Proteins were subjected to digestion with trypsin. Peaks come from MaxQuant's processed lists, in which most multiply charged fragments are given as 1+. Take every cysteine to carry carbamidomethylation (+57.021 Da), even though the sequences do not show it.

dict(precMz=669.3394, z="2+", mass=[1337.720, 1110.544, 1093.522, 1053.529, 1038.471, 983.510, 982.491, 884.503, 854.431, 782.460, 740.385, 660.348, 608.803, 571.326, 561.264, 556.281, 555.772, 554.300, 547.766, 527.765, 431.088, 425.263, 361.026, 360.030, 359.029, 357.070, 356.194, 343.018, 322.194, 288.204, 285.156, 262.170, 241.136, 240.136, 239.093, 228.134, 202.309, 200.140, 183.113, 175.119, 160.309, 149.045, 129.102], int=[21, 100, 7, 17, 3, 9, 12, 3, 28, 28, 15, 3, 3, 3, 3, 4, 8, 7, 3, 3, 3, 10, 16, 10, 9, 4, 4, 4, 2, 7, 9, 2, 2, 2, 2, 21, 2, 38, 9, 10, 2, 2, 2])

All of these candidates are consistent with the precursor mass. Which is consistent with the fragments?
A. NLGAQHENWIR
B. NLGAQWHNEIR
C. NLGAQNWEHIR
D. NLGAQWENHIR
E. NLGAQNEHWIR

Choice C (NLGAQNWEHIR). The matched b and y ions number 10 for A, 10 for B, 13 for C, 11 for D and 11 for E.

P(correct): 99%
Fragment assignments: 175.119: y1 | 288.204: y2 | 425.263: y3 | 554.300: y4 | 740.385: y5 | 854.431: y6 | 982.491: y7 | 1053.529: y8 | 1110.544: y9 | 555.772: y9(2+) | 228.134: b2 | 285.156: b3 | 356.194: b4 | 1093.522: y9-NH3 | 200.140: a2